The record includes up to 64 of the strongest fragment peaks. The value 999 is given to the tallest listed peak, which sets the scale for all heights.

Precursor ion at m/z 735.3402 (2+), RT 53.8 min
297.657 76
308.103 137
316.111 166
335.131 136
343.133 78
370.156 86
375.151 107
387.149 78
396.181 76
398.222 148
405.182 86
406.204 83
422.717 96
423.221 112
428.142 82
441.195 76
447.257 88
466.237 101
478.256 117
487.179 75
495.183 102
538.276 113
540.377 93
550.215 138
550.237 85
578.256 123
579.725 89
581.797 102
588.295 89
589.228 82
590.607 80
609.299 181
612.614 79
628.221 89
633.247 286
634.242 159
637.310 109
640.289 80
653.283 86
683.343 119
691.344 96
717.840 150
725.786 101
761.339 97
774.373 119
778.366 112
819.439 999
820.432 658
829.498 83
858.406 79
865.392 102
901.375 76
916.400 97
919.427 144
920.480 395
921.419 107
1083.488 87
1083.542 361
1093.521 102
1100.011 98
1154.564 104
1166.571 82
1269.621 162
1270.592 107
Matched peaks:
819.439: y6
920.480: y7
1083.542: y8
633.247: b6-H2O
609.299: y4
316.111: b3
1269.621: y10
550.215: b5
423.221: y3
1154.564: y9
387.149: b4
Match: EADAYTPLWFEK 99%
Modifications: none
Precursor mass error: -14.7 ppm
Precursor neutral mass: 1468.666 Da

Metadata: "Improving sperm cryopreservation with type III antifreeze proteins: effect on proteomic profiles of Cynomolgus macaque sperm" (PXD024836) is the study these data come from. Sample details: organism: Macaca fascicularis; material: sperm. The peptides result from digestion with trypsin. Instrument: timsTOF Pro.